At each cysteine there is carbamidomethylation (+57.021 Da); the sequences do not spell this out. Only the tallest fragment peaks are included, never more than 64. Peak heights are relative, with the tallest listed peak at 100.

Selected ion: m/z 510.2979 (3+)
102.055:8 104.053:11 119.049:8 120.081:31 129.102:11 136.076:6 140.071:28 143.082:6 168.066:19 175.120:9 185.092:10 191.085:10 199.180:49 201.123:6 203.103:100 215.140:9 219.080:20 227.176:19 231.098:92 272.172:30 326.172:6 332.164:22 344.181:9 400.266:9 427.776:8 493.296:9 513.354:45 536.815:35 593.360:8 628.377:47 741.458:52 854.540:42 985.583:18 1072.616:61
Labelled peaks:
  175.120 y1 +R
  272.172 y2 +P
  400.266 y3 +K
  513.354 y4 +L
  628.377 y5 +D
  741.458 y6 +L
  854.540 y7 +I
  427.776 y7++
  985.583 y8 +M
  493.296 y8++
  1072.616 y9 +S
  536.815 y9++
  593.360 y10++ +I
  231.098 b2 +TE
  344.181 b3 +L
  326.172 b3-H2O
  203.103 a2
  191.085 int(SM-CO)
  199.180 int(LI-CO)
  201.123 int(IS)
  219.080 int(SM)
  227.176 int(LI)
  332.164 int(ISM)
  102.055 immonium E
  104.053 immonium M
Possible sequences:
1. TELISMILDLKPR | 99%
Modifications: none; Theoretical neutral mass: 1527.8695 Da; Precursor mass error: +1.6 ppm; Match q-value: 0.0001; Neutral mass: 1527.872 Da; Residues the ladder does not order: T1-E2

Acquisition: Proteolysis was carried out with trypsin. The measurements were made on Q Exactive.